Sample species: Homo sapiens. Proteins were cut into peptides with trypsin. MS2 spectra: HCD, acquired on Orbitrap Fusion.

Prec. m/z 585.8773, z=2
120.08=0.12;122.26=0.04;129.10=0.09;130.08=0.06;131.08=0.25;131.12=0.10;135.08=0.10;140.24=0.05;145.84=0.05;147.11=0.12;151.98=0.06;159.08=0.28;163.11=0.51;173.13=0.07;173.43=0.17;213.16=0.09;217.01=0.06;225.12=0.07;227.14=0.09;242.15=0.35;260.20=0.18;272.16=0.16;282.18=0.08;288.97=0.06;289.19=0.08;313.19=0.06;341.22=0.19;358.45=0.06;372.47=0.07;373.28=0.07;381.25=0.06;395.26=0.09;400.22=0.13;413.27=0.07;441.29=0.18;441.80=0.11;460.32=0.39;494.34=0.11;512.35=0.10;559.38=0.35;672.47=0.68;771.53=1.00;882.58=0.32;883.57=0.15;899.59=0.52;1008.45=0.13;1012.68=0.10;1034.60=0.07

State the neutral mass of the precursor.
1169.740 Da = 2 × (m/z − 1.00728).

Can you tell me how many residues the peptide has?
It has 11 residues.

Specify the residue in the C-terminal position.
Lysine (K).

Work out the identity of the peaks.
129.10 [y1-H2O], 130.08 [y1-NH3], 131.08 [a2], 147.11 [y1], 159.08 [b2], 213.16 [internal VL], 242.15 [internal LQ], 260.20 [y2], 272.16 [b3], 313.19 [internal ALQ], 341.22 [internal LQV], 400.22 [b4], 441.29 [y8-H2O^2], 460.32 [y4], 559.38 [y5], 672.47 [y6], 771.53 [y7], 899.59 [y8], 1012.68 [y9]

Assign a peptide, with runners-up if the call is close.
SALQVLVSILK
Confidence: high, 99%
Alternatives: -

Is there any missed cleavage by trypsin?
No missed sites.

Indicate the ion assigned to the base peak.
The ion y7 gives the peak at m/z 771.53; it corresponds to the last 7 residues (VLVSILK), charge 1+.